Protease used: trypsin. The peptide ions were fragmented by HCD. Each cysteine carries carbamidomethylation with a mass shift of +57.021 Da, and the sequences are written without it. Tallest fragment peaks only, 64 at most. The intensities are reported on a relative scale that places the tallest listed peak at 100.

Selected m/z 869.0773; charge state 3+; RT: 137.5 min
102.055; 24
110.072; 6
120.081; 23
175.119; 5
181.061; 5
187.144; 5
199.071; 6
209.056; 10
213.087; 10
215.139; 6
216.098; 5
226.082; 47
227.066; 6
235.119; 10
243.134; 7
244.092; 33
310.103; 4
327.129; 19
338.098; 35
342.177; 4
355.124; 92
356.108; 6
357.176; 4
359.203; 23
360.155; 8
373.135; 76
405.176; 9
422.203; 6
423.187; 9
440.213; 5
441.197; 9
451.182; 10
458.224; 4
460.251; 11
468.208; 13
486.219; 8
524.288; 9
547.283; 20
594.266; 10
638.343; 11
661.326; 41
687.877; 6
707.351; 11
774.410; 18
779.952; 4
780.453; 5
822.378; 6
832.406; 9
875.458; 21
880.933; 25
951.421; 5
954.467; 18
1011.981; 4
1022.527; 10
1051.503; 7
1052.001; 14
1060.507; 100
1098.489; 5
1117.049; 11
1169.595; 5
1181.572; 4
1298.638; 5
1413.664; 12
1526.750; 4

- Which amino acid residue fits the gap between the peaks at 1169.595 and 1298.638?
  Taking the difference yields 129.043, in agreement with glutamate (E), residue mass 129.043.

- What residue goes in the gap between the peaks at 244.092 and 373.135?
  Spacing 129.043 -> glutamate (E), residue mass 129.043.

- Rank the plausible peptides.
  ENELPDFPHIDEFFTLNSTPSR (confidence 0.99)

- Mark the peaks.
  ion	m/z
a1	102.055
imm(H)	110.072
imm(F)	120.081
y1	175.119
int(TL-CO)	187.144
int(PD)	213.087
int(TL)	215.139
a2	216.098
b2-H2O	226.082
b2-NH3	227.066
int(PH)	235.119
int(EL)	243.134
b2	244.092
y3-NH3	342.177
b3-H2O	355.124
b3-NH3	356.108
int(NEL)	357.176
y3	359.203
int(PDF)	360.155
b3	373.135
a4	458.224
y4	460.251
b4-H2O	468.208
b4	486.219
y5	547.283
int(PDFPH)	594.266
y6	661.326
int(PDFPHI)	707.351
y7	774.410
y14(2+)	832.406
y8	875.458
y15(2+)	880.933
y16(2+)	954.467
y17(2+)	1011.981
y9	1022.527
y18-H2O(2+)	1051.503
y18-NH3(2+)	1052.001
y18(2+)	1060.507
y19(2+)	1117.049
y10	1169.595
y20(2+)	1181.572
y11	1298.638
y12	1413.664
y13	1526.750

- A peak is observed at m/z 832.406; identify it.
  The ion at m/z 832.406 is y14(2+), corresponding to the last 14 residues (HIDEFFTLNSTPSR), charge 2+.

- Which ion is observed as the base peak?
  m/z 1060.507 represents y18(2+), namely the last 18 residues (PDFPHIDEFFTLNSTPSR), charge 2+.